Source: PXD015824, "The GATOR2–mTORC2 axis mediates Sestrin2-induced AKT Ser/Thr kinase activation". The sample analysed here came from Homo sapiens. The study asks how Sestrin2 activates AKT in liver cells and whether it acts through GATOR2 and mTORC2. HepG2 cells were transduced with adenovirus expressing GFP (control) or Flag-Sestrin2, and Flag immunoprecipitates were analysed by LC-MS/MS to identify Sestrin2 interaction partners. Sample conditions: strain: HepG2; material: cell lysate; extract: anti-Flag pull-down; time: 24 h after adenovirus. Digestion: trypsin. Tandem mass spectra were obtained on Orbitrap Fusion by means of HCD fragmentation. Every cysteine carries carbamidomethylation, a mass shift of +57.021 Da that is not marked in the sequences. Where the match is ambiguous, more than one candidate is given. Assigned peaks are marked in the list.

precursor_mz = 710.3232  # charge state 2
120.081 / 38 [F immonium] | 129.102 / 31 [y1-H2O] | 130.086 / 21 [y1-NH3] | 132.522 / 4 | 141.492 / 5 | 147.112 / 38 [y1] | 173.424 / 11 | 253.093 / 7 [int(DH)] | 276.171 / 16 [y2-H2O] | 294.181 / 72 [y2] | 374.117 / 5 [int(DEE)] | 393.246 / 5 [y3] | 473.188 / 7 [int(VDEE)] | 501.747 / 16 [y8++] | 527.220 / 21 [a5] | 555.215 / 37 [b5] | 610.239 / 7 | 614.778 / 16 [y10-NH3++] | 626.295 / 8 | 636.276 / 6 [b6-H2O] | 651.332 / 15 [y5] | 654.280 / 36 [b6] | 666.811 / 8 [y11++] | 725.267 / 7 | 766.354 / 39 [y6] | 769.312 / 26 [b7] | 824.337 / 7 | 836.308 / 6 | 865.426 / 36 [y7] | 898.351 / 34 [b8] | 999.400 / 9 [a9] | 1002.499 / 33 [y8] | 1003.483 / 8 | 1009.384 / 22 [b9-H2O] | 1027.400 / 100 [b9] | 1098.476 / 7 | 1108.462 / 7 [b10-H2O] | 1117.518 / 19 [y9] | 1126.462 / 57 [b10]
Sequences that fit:
- SSQDHVDEEVFK 0.99
Mods: none
Formula: C60H90N16O24
Cleavages seen: 10 of 11
Protein's organism: Homo sapiens
Neutral mass: 1418.632 Da
Order not fixed by the main ion series: S2-Q3